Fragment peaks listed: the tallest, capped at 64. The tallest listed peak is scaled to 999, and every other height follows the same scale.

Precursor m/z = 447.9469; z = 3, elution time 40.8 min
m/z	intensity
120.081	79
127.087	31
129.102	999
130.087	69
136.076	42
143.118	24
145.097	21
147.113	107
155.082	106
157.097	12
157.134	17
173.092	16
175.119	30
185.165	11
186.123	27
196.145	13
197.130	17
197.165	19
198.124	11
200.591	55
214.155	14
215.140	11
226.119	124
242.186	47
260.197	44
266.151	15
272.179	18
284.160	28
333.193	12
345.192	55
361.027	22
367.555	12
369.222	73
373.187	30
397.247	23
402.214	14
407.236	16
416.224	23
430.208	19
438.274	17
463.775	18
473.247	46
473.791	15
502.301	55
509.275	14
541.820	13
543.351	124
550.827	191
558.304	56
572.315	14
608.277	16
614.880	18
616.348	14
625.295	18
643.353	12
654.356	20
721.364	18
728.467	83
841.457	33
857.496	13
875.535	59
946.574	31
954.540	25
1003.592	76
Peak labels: y1 147.113, y2 260.197, y5 543.351, y5²⁺ 272.179, y7 728.467, y8 875.535, y8²⁺ 438.274, y9 946.574, y9²⁺ 473.791, y10 1003.592, y10²⁺ 502.301, y11²⁺ 550.827, y11³⁺ 367.555, y12²⁺ 614.880, b2 242.186, b11²⁺ 541.820, y1-H2O 129.102, y1-NH3 130.087, y4-NH3²⁺ 215.140, b7-NH3 654.356, PGA internal 226.119, PSV-H2O internal 266.151, PSV internal 284.160, FGK internal 333.193, PGAF internal 373.187, PSVL internal 397.247, PGAFG internal 430.208, PGAFGK internal 558.304, F immonium 120.081
Proposed peptide: IKPGAFGKPSVLK, 99%
Formula: C64H108N16O15
Monoisotopic mass: 1340.8180 Da
Precursor error: +0.6 ppm
Matched intensity: 72%
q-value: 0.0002
Residues the ladder does not order: G7-K8, P9-V11

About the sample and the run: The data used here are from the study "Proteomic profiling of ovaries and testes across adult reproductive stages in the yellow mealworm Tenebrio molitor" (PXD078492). Source organism: Tenebrio molitor. Conditions of this sample: material: ovary; time: 1 days post-eclosion. Digestion enzyme: trypsin. Instrument used: Q Exactive HF. Fragmentation used: HCD.